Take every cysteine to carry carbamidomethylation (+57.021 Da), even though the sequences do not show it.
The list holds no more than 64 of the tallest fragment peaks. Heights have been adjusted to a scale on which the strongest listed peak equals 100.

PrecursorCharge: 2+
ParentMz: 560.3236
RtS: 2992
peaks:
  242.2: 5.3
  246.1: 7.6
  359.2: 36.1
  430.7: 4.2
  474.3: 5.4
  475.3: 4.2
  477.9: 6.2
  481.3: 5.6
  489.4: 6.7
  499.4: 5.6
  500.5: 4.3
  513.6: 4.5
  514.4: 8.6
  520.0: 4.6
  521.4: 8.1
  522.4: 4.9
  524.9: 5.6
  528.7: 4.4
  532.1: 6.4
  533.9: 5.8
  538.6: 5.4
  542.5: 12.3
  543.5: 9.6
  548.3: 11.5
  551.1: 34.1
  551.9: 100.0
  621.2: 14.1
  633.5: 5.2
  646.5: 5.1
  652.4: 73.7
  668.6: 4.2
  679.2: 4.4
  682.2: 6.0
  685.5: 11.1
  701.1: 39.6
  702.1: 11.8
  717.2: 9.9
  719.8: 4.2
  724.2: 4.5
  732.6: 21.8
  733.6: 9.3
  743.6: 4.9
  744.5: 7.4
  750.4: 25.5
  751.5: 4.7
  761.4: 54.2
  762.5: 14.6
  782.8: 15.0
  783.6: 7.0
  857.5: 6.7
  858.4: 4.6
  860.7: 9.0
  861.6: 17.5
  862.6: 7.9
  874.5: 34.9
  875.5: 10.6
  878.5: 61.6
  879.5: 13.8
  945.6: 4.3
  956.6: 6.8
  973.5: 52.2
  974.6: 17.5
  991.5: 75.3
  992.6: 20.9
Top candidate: KLQEFDIVK (99%)
Modified residues: none | Elemental formula: C52H86N12O15 | Error: -0.8 ppm | Matched intensity: 50% | Taxon: Staphylococcus aureus | Measured neutral mass: 1118.633 Da | Order not shown by the fragments: none
Peak identities: {"242.2": "b2", "246.1": "y2", "359.2": "y3", "474.3": "y4", "481.3": "b4-H2O", "499.4": "b4", "551.1": "precursor-H2O(2+)", "621.2": "y5", "750.4": "y6", "751.5": "y6 13C", "761.4": "b6", "762.5": "b6 13C", "857.5": "b7-NH3", "858.4": "b7-NH3 13C", "874.5": "b7", "875.5": "b7 13C", "878.5": "y7", "879.5": "y7 13C", "945.6": "a8", "956.6": "b8-NH3", "973.5": "b8", "991.5": "y8", "992.6": "y8 13C"}

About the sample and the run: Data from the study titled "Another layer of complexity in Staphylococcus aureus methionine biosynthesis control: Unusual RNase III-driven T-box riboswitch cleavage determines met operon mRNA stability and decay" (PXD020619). organism=Staphylococcus aureus subsp. aureus str. Newman. Experimental condition: strain: Newman; material: cells; medium: chemically defined medium without methionine; treatment: methionine addition after methionine deprivation; dose: 10 mM methionine; time: 60 min after methionine addition; method: Orbitrap Elite, label-free. Digestion enzyme: trypsin. Tandem mass spectra were obtained by CID. Fragment tolerance: 0.5 m/z.